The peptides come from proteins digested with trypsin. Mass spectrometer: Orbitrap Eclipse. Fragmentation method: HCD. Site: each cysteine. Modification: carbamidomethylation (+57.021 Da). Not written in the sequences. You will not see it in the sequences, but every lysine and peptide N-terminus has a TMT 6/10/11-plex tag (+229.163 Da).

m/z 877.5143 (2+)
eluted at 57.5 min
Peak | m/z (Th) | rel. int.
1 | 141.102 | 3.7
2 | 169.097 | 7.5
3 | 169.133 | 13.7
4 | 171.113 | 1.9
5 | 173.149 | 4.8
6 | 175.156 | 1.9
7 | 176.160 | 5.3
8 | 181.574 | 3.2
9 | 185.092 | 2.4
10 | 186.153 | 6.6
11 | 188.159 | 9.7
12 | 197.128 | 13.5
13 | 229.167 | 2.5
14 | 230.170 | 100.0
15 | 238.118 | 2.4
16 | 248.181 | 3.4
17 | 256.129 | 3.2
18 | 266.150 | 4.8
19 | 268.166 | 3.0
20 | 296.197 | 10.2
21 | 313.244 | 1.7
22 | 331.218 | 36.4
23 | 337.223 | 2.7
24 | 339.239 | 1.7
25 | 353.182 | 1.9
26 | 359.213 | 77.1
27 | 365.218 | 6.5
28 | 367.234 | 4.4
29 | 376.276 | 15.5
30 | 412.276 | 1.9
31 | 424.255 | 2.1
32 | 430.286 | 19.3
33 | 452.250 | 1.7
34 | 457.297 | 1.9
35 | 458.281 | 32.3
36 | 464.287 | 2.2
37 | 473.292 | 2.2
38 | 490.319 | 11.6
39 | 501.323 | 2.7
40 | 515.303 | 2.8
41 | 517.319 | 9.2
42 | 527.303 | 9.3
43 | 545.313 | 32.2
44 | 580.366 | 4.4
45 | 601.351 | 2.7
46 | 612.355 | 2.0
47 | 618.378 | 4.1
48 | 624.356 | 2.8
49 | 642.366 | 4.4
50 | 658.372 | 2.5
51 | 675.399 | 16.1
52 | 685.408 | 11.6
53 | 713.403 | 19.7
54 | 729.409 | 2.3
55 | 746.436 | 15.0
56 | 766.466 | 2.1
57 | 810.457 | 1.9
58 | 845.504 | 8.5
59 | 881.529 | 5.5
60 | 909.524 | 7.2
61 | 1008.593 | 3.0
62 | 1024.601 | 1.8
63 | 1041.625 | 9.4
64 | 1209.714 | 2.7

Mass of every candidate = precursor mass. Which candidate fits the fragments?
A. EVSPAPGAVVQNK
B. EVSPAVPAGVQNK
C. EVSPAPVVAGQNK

C, EVSPAPVVAGQNK. A count of matched b and y ions gives 11 for A, 12 for B and 16 for C.

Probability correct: 0.99
Identified fragments: 230.17 (tag ion), 359.21 (b1), 331.22 (a1), 458.28 (b2), 545.31 (b3), 713.40 (b5), 430.29 (a2), 675.40 (y4), 376.28 (y1), 746.44 (y5), 169.13 (int PV-CO), 197.13 (int PV), 490.32 (y2), 685.41 (a5), 296.20 (int PVV), 1041.63 (y8), 527.30 (b3-H2O), 517.32 (a3), 845.50 (y6), 169.10 (int PA), 909.52 (b7), 365.22 (int PAPV), 881.53 (a7), 266.15 (int PAP), 642.37 (b4), 367.23 (int APVV), 618.38 (y3), 141.10 (int PA-CO), 256.13 (int SPA), 268.17 (int APV), 1008.59 (b8), 624.36 (b4-H2O), 601.35 (y3-NH3), 1209.71 (y10), 658.37 (y4-NH3), 185.09 (int SP), 238.12 (int SPA-H2O), 729.41 (y5-NH3), 473.29 (y2-NH3), 464.29 (int PAPVV), 424.26 (int PVVAG), 171.11 (int VA), 353.18 (int SPAP), 810.46 (b6), 1024.60 (y8-NH3)